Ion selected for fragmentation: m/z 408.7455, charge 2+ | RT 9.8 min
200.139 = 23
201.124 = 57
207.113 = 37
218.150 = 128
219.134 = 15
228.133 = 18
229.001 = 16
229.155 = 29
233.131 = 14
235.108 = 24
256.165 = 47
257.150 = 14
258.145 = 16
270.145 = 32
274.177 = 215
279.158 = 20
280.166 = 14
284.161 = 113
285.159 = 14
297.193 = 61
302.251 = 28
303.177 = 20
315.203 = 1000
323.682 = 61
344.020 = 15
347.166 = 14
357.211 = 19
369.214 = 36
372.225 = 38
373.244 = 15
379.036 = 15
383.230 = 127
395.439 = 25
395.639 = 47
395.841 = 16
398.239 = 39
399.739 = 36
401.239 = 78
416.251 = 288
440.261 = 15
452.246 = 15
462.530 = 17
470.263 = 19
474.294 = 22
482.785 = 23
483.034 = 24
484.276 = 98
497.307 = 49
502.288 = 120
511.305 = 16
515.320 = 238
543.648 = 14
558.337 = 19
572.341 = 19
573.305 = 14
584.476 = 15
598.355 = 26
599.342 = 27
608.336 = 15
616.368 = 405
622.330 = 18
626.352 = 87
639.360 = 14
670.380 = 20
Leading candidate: K[Lactyl]TVTPAK
Confidence: likely
Observed mass: 815.476 Da
Ions assigned:
- 315.203: y3
- 616.368: y6
- 416.251: y4
- 515.320: y5
- 274.177: a2
- 218.150: y2
- 383.230: b3-H2O
- 502.288: b4
- 284.161: b2-H2O
- 484.276: b4-H2O
- 401.239: b3
- 297.193: y3-H2O
- 201.124: y2-NH3
- 497.307: y5-H2O
- 398.239: y4-H2O
- 399.739: precursor-H2O 2+
- 369.214: int. VTPA
- 270.145: int. TPA
- 599.342: b5
- 598.355: y6-H2O
- 200.139: y2-H2O
- 474.294: a4
- 670.380: b6
- 373.244: a3

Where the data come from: Derived from Homo sapiens. Experimental condition: strain: HepG2; material: cells; health: hepatoblastoma; genotype: SIRT1 knockout; extract: lysine lactylation peptide enrichment (pan anti-Kla). Proteolytic enzyme: trypsin. Instrument = Q Exactive HF; fragmentation = HCD.